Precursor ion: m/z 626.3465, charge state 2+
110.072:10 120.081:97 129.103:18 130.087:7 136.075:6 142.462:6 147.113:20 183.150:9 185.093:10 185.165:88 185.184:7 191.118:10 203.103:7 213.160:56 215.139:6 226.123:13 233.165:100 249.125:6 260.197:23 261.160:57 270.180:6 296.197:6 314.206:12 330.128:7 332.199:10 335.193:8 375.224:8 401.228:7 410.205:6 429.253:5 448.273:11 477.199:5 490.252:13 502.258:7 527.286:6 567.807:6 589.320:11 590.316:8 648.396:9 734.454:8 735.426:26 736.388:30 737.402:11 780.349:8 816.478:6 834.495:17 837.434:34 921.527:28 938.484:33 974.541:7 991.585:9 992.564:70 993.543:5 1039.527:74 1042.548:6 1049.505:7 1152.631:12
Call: VLTTTFVDDIK, high, 99%
PTMs: none; Calculated monoisotopic mass: 1250.6758 Da; Explained intensity: 53%; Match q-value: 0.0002; Organism: Homo sapiens
Annotation: y1 = 147.113, y2 = 260.197, y3 = 375.224, y4 = 490.252, y5 = 589.320, y6 = 736.388, y7 = 837.434, y8 = 938.484, y9 = 1039.527, b2 = 213.160, b3 = 314.206, y1-H2O = 129.103, y1-NH3 = 130.087, y10-H2O^2 = 567.807, b3-H2O = 296.197, a2 = 185.165, int. TT-H2O = 185.093, int. TT = 203.103, int. LT = 215.139, int. TF = 249.125, int. VDD = 330.128, int. FVDD = 477.199, imm(F) = 120.081

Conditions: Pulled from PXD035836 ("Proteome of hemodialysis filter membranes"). Taxonomy: Homo sapiens. The sample: material: hemodialysis membrane eluate; clinical group: end stage renal disease; treatment: hemodialysis; extract: chaotropic buffer elution; time: day 5; method: Orbitrap Exploris 480 with FAIMS. Enzyme: trypsin. Dissociation method: HCD.